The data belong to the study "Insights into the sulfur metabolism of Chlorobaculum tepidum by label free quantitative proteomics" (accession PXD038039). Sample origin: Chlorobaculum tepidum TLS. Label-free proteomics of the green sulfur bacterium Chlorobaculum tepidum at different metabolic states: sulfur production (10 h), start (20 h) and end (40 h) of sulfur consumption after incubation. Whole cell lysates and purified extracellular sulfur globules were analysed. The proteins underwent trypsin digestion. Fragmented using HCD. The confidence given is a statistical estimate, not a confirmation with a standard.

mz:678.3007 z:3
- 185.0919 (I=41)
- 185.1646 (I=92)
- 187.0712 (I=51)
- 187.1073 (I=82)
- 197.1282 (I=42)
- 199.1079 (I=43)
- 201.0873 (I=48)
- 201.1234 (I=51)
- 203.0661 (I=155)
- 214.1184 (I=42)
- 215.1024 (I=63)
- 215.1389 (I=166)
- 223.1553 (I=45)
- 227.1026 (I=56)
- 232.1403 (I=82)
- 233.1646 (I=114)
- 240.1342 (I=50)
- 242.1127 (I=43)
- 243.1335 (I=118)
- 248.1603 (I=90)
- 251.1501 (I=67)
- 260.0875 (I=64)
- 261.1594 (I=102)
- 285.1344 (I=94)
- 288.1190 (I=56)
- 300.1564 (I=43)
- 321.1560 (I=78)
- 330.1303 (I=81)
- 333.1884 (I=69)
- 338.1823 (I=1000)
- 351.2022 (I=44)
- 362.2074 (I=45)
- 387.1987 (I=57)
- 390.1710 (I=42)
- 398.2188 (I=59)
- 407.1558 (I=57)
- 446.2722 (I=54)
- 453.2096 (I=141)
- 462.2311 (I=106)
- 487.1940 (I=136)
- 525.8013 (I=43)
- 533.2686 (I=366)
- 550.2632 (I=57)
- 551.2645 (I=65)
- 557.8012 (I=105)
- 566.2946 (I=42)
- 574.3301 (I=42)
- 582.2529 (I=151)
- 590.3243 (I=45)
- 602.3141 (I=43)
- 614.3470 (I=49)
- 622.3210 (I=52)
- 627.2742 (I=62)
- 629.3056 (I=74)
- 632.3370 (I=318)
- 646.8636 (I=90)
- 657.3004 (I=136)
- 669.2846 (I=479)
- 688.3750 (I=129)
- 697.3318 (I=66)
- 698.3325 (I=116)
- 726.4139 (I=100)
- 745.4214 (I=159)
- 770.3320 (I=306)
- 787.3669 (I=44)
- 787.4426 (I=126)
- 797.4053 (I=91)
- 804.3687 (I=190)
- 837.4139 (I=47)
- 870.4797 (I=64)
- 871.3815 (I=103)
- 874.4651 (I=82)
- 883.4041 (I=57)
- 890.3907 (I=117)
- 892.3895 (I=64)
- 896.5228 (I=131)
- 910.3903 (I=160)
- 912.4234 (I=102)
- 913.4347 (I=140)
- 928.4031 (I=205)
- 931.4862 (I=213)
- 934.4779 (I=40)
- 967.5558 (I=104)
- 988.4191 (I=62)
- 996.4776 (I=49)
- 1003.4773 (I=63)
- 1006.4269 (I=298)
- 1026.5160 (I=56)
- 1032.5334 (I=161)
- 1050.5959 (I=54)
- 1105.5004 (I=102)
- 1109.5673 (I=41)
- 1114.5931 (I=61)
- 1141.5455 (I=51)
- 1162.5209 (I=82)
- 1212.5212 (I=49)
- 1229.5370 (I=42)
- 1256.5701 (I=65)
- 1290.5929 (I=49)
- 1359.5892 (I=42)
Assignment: SDGFLHFSDVGTTSEDYR
Match confidence: confident
Modifications: none
Formula: C88H125N23O33
Theoretical neutral mass: 2031.8810 Da
Intensity explained: 39%
Protein match: Ribonuclease G (cafA, Q8KAA6)
Position in protein: 68-85
Protein's organism: Chlorobaculum tepidum
Observed mass: 2031.880 Da
Residues whose order the peaks leave open: S1-D2, L5-H6, S8-D9, Y17-R18
Peak annotations: 338.1823: y(2) | 453.2096: y(3) | 582.2529: y(4) | 669.2846: y(5) | 770.3320: y(6) | 871.3815: y(7) | 928.4031: y(8) | 1229.5370: y(11) | 203.0661: b(2) | 260.0875: b(3) | 407.1558: b(4) | 657.3004: b(6) | 804.3687: b(7) | 1006.4269: b(9) | 1105.5004: b(10) | 1162.5209: b(11) | 321.1560: y(2)-NH3 | 910.3903: y(8)-H2O | 988.4191: b(9)-H2O | 629.3056: a(6) | 398.2188: internal-FLH | 487.1940: internal-HFSD
Probably mixed in: EKAEDYPGITGELVAEASR (3+), giving 333.1884: y(3) | 462.2311: y(4) | 533.2686: y(5) | 632.3370: y(6) | 745.4214: y(7) | 874.4651: y(8) | 890.3907: b(8) | 931.4862: y(9) | 1003.4773: b(9) | 1032.5334: y(10) | 1290.5929: b(12)